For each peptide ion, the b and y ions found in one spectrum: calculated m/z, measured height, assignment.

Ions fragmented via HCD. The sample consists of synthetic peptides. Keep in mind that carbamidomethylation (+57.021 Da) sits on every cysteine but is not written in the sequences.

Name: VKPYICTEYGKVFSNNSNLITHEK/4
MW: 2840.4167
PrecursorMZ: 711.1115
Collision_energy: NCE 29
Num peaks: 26
147.113 58 y1
207.111 21 y3++
228.171 73 b2
276.155 19 y2
413.214 36 y3
514.262 73 y4
528.278 17 y9++
606.292 26 b10++
627.346 100 y5
663.324 15 b17+++
702.349 89 y12++
740.430 48 y6
815.931 16 y14++
854.473 54 y7
862.449 17 b7
893.945 30 b15++
925.973 49 y16++
941.505 37 y8
950.967 19 b16++
990.495 23 y17++
991.492 28 b8
1041.019 29 y18++
1121.034 41 y19++
1177.576 45 y20++
1256.623 32 y11
1403.691 19 y12

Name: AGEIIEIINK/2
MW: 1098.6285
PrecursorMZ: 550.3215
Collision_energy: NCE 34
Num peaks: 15
129.066 47 b2
147.113 9 y1
258.108 100 b3
261.156 58 y2
365.229 3 y6++
371.193 24 b4
374.240 41 y3
484.277 2 b5
487.324 30 y4
613.319 5 b6
616.366 63 y5
729.451 93 y6
842.535 34 y7
971.577 3 y8
1028.599 8 y9

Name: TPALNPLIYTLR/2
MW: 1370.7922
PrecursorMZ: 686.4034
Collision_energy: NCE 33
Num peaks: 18
175.119 22 y1
199.108 38 b2
270.145 70 b3
288.203 4 y2
383.229 23 b4
389.251 5 y3
438.271 10 y7++
495.293 2 y8++
497.272 26 b5
552.314 18 y4
635.880 21 y11++
665.398 12 y5
707.409 3 b7
778.482 6 y6
875.535 100 y7
989.578 47 y8
1102.662 19 y9
1173.699 17 y10

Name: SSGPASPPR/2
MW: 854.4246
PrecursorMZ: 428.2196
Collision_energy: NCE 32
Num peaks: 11
175.071 10 b2
175.119 41 y1
272.172 11 y2
312.677 67 y6++
341.188 16 y7++
369.224 82 y3
384.704 7 y8++
456.257 100 y4
527.294 79 y5
624.346 34 y6
681.368 38 y7

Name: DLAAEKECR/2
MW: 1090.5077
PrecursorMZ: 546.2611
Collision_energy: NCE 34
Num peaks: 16
175.119 23 y1
229.118 56 b2
296.647 4 y4++
300.155 32 b3
335.150 23 y2
361.169 6 y5++
371.193 9 b4
396.687 28 y6++
432.206 100 y7++
464.192 19 y3
488.748 39 y8++
500.235 2 b5
592.287 35 y4
721.330 42 y5
792.367 46 y6
863.404 50 y7

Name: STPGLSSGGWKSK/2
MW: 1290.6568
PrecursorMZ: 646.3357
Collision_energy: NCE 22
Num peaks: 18
147.113 1 y1
189.087 4 b2
234.145 2 y2
343.161 1 b4
362.240 1 y3
456.245 2 b5
552.296 100 y11++
602.820 1 y12++
605.341 1 y5
630.309 1 b7
662.362 1 y6
749.394 2 y7
836.426 5 y8
949.510 1 y9
1006.532 1 y10
1058.526 1 b11
1103.584 5 y11
1145.559 1 b12

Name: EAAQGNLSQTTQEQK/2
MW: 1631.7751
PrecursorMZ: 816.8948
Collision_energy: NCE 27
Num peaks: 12
147.113 17 y1
201.087 16 b2
404.214 20 y3
633.320 18 y5
681.336 26 y12++
716.855 28 y13++
734.368 49 y6
862.427 32 y7
949.458 100 y8
1062.543 30 y9
1176.585 18 y10
1233.607 61 y11

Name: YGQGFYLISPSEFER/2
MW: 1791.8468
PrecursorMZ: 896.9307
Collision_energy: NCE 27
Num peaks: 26
175.119 5 y1
221.092 4 b2
304.162 2 y2
349.151 14 b3
406.172 7 b4
553.241 10 b5
580.273 1 y4
620.814 1 y10++
667.305 3 y5
716.304 6 b6
764.357 43 y6
786.888 2 y13++
815.399 1 y14++
829.388 8 b7
851.389 100 y7
942.472 7 b8
964.473 55 y8
1029.504 2 b9
1077.557 39 y9
1240.621 39 y10
1342.631 1 b12
1387.689 7 y11
1444.711 14 y12
1572.769 1 y13
1618.742 1 b14
1629.791 1 y14

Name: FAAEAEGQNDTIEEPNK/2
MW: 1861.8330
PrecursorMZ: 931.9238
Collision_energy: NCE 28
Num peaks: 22
147.113 5 y1
219.113 42 b2
261.156 10 y2
290.150 34 b3
358.208 100 y3
419.193 28 b4
487.251 24 y4
490.230 16 b5
616.294 29 y5
619.272 11 b6
729.378 10 y6
804.352 4 b8
822.871 3 y15++
830.425 12 y7
945.452 11 y8
1059.495 21 y9
1187.554 9 y10
1244.575 47 y11
1373.618 29 y12
1444.655 22 y13
1573.698 4 y14
1644.735 4 y15

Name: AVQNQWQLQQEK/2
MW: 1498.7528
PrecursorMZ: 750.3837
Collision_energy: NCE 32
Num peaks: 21
147.113 21 y1
171.113 45 b2
276.155 24 y2
299.171 35 b3
404.214 38 y3
413.214 20 b4
480.251 2 y7++
532.273 52 y4
541.273 20 b5
544.280 1 y8++
645.357 93 y5
665.331 6 y10++
727.352 12 b6
773.415 66 y6
855.411 4 b7
959.495 100 y7
968.495 3 b8
1087.553 26 y8
1096.553 2 b9
1201.596 55 y9
1329.655 14 y10

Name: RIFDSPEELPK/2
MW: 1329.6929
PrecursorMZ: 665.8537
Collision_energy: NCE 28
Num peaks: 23
147.113 6 y1
244.166 100 y2
270.192 1 b2
357.250 11 y3
358.690 1 b6++
417.261 1 b3
423.211 3 b7++
486.292 6 y4
487.733 6 b8++
532.288 30 b4
544.275 1 b9++
592.801 1 b10++
615.335 1 y5
619.320 8 b5
712.388 2 y6
716.373 1 b6
799.420 17 y7
845.415 16 b7
914.447 1 y8
974.458 53 b8
1061.515 1 y9
1087.542 71 b9
1174.599 2 y10